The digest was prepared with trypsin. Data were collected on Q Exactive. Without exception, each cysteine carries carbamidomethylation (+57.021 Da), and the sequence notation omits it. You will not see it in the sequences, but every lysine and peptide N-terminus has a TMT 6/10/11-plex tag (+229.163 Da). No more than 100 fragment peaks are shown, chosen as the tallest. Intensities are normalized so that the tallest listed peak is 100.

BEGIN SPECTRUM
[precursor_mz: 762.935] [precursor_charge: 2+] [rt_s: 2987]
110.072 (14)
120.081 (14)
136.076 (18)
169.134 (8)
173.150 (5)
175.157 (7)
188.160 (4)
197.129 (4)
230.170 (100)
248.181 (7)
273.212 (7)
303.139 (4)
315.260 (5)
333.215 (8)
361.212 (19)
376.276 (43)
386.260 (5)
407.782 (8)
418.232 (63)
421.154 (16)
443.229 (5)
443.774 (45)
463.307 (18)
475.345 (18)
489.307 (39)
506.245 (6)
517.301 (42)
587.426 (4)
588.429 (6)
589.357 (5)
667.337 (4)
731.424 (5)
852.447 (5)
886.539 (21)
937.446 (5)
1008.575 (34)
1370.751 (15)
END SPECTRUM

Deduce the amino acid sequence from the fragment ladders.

The uncharged mass of the precursor at m/z 762.935 (2+) is 1523.855 Da.

Stepping through the y ions from the C-terminus, beginning from water plus a proton (19.018):
y1 376.276: +357.258 = K(+229.16)
y2 475.345: +99.069 = V
y3 588.429: +113.084 = L/I
y? 1008.575: +420.146 = unidentified residues
Last y ion to MH+: 516.29 = a gap (could be M + R, or T + W, after taking off the terminal +229.16, in either order)

b ions: N-terminus first, starting mass one proton (1.007):
b1 361.212: +360.205 = M with the terminal +229.16
b2 418.232: +57.020 = G
b3 517.301: +99.069 = V
b? 937.446: +420.145 = unidentified residues
The gap from the last b ion to the whole peptide (MH+, less water) is 569.41, which corresponds to unidentified residues

These steps get as far as MGV[420.145]LVK, leaving the gaps open. I and L are not distinguished.

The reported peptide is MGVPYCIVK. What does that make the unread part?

- PYC[Carbamidomethyl]: calculated 420.147, observed 420.145
The peptide's calculated mass is 1523.861 Da.

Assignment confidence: 0.99
What each peak is: [(136.08, "immonium Y"), (169.13, "int. VP-CO"), (197.13, "int. VP"), (230.17, "intact tag"), (333.22, "a1"), (361.21, "b1"), (376.28, "y1"), (418.23, "b2"), (421.15, "int. PYC"), (475.35, "y2"), (489.31, "a3"), (517.30, "b3"), (588.43, "y3"), (937.45, "b6"), (1008.58, "y6")]